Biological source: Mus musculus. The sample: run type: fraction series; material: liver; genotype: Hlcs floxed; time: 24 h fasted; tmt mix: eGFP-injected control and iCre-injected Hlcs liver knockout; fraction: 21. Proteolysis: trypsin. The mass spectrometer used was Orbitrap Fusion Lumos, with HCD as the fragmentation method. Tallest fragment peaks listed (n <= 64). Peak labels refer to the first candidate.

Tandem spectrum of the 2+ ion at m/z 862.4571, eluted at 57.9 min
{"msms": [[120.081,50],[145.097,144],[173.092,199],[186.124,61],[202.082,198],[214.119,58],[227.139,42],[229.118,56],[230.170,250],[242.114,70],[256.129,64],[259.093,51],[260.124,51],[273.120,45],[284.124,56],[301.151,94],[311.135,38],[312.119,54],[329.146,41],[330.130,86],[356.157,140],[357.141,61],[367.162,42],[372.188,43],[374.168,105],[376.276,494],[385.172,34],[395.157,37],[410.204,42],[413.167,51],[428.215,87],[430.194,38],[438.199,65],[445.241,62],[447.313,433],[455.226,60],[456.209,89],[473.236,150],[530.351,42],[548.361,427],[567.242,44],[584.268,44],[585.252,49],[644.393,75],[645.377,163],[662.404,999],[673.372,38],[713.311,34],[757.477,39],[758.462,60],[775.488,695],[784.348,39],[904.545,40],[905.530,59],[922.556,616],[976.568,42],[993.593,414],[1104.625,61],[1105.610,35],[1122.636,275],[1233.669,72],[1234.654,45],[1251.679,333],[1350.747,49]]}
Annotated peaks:
376.276: y1
447.313: y2
548.361: y3
662.404: y4
775.488: y5
922.556: y6
993.593: y7
1122.636: y8
1251.679: y9
1350.747: y10
173.092: b2
260.124: b3
374.168: b4
473.236: b5
530.351: y3-H2O
644.393: y4-H2O
645.377: y4-NH3
757.477: y5-H2O
758.462: y5-NH3
904.545: y6-H2O
905.530: y6-NH3
976.568: y7-NH3
1104.625: y8-H2O
1105.610: y8-NH3
1233.669: y9-H2O
1234.654: y9-NH3
242.114: b3-H2O
356.157: b4-H2O
357.141: b4-NH3
455.226: b5-H2O
456.209: b5-NH3
584.268: b6-H2O
585.252: b6-NH3
713.311: b7-H2O
784.348: b8-H2O
145.097: a2
445.241: a5
186.124: NV-CO internal
202.082: SN internal
214.119: NV internal
229.118: VE internal
259.093: EE internal
273.120: ASN internal
301.151: SNV internal
312.119: EEA-H2O internal
330.130: EEA internal
372.188: ASNV internal
430.194: SNVE internal
120.081: imm(F)
230.170: intact tag
Putative peptide: TASNVEEAFINTAK(tmt)
Reliability: 99%
Modifications: a TMT 6/10/11-plex tag on K14
Monoisotopic mass: 1722.8991 Da
Matched intensity: 92%
Precursor neutral mass: 1722.900 Da
Residues the ladder does not order: T1-A2